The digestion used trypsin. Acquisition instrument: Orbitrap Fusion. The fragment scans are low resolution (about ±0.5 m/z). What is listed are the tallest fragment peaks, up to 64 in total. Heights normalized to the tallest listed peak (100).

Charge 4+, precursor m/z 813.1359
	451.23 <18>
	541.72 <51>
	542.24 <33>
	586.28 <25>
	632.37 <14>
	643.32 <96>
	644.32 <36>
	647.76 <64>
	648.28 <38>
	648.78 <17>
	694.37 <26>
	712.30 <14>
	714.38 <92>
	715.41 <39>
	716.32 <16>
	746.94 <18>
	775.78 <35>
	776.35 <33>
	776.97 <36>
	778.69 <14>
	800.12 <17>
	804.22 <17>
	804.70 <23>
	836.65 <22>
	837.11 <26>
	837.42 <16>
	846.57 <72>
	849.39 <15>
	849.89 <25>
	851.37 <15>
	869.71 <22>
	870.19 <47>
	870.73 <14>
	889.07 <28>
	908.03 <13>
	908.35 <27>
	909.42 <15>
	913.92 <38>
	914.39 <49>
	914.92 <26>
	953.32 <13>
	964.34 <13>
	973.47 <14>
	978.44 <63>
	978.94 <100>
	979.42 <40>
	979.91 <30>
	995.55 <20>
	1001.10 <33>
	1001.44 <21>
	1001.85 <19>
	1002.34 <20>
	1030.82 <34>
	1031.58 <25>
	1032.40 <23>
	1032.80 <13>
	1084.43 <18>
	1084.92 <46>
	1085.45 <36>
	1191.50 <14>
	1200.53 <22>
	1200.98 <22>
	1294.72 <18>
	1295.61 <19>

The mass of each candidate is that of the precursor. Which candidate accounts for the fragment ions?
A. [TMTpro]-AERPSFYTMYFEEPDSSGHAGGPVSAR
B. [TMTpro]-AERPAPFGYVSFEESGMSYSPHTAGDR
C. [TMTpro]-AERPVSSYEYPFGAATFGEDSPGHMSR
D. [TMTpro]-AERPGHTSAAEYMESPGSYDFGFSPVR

The answer is [TMTpro]-AERPSFYTMYFEEPDSSGHAGGPVSAR, option A. Compare the matched b and y ions: 24 for A, 5 for B, 5 for C and 2 for D.

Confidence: very high
What each peak is:
y12²⁺ 541.72
y6 586.28
y7 643.32
y7 iso1 644.32
y14²⁺ 647.76
b9²⁺ 694.37
y15²⁺ 712.30
y8 714.38
y8 iso1 715.41
b10²⁺ 775.78
y16²⁺ 776.97
b11²⁺ 849.39
y9 851.37
y10 908.35
y10 iso1 909.42
b12²⁺ 913.92
b13²⁺ 978.94
y11 995.55
b15²⁺ 1084.92
b18²⁺ 1200.53
y14 1294.72